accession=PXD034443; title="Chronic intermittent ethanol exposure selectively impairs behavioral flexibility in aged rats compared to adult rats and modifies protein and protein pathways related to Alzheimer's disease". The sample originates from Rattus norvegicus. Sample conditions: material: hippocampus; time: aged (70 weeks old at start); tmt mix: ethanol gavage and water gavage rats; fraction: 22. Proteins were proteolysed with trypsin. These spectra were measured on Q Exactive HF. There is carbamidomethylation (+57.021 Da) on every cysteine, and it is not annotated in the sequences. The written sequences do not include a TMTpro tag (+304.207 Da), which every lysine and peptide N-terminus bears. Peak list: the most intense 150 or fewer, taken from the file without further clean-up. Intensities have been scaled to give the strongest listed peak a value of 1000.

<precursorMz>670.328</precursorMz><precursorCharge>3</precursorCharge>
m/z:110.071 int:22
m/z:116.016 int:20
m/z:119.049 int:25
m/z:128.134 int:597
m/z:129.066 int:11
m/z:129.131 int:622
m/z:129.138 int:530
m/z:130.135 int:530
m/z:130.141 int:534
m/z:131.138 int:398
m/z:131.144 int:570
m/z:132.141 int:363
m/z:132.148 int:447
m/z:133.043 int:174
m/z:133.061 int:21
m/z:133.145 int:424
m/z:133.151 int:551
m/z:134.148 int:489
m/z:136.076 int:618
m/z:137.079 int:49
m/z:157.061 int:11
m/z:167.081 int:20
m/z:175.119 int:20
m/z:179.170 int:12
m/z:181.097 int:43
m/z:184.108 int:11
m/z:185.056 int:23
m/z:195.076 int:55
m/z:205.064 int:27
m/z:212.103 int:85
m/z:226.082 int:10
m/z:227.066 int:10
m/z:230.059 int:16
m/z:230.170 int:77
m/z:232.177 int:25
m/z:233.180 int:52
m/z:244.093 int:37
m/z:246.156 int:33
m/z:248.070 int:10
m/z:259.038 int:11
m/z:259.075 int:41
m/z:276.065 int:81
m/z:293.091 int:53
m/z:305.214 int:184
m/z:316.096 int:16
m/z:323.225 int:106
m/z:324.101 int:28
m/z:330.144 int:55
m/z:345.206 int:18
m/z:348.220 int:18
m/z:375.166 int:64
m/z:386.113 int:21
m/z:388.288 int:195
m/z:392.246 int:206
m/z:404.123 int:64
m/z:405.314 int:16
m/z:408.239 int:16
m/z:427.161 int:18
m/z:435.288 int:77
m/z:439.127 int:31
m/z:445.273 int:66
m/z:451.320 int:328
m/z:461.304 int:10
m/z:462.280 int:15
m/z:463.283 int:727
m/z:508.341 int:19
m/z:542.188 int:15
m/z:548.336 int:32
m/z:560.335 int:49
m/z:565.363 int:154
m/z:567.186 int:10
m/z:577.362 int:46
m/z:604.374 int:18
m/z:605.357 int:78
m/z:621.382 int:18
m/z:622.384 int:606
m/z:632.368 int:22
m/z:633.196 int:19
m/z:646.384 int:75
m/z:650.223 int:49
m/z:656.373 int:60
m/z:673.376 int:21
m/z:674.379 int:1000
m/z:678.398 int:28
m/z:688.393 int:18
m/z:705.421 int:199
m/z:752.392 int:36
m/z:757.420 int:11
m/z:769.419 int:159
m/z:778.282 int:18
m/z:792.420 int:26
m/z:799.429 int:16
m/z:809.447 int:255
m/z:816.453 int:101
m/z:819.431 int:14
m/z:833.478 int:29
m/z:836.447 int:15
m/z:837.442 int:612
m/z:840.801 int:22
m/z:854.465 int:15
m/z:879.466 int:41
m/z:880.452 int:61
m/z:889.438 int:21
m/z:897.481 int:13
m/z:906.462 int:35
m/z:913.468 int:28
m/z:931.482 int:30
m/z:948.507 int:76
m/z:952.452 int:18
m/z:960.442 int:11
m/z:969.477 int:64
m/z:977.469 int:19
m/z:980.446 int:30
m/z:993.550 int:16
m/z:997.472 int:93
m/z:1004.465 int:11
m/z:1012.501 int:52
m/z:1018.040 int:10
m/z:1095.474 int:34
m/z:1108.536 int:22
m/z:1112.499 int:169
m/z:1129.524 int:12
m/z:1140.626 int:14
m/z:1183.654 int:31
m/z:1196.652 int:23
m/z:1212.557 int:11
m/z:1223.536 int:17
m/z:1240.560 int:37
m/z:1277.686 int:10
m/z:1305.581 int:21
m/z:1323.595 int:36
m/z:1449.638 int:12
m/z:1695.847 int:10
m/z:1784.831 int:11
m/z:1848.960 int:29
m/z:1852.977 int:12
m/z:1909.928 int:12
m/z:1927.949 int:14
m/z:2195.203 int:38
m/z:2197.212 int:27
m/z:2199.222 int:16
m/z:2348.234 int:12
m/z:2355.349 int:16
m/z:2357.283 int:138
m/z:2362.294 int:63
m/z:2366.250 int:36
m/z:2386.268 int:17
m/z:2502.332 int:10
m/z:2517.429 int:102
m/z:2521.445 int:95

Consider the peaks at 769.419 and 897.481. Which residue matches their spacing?
Subtraction gives 128.062, which matches the residue mass of glutamine (Q) (128.059).

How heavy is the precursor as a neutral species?
2007.962 Da, obtained as 3 × (m/z − 1.00728).

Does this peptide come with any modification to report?
Yes, it bears oxidation on M9.

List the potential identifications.
  SAPNYCDQM[+15.9949]GNK (prob. 0.99)

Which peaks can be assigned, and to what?
128.134,tag reporter
129.131,tag reporter
129.138,tag reporter
130.135,tag reporter
130.141,tag reporter
131.138,tag reporter
131.144,tag reporter
132.141,tag reporter
132.148,tag reporter
133.043,immonium C(cam)
133.145,tag reporter
133.151,tag reporter
134.148,tag reporter
136.076,immonium Y
137.079,immonium Y isotope
184.108,internal PN-CO
205.064,internal M[+15.9949]G
212.103,internal PN
244.093,internal DQ
248.070,internal CD-CO
276.065,internal CD
305.214,intact tag
324.101,internal YC
375.166,internal PNY
392.246,b1
404.123,internal CDQ
435.288,a2
439.127,internal YCD
445.273,b2-H2O
451.320,y1
463.283,b2
548.336,y2-NH3
560.335,b3
565.363,y2
567.186,internal YCDQ
604.374,y3-H2O
605.357,y3-NH3
622.384,y3
646.384,a4
650.223,internal PNYCD
656.373,b4-H2O
674.379,b4
705.421,y4-CH4SO
752.392,y4-NH3
769.419,y4
778.282,internal PNYCDQ
809.447,a5
819.431,b5-H2O
833.478,y5-CH4SO
837.442,b5
880.452,y5-NH3
897.481,y5
948.507,y6-CH4SO
969.477,a6
980.446,b6-NH3
997.472,b6
1012.501,y6
1095.474,b7-NH3
1108.536,y7-CH4SO
1112.499,b7
1212.557,a8
1223.536,b8-NH3
1240.560,b8
1323.595,b9-CH4SO
1449.638,y9

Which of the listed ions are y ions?
y1, y2, y3, y4, y5, y6 and y9.

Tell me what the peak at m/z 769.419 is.
m/z 769.419: y4, the last 4 residues (MGNK), charge 1+.

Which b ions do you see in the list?
b1, b2, b3, b4, b5, b6, b7 and b8.

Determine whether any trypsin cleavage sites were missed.
No site was missed.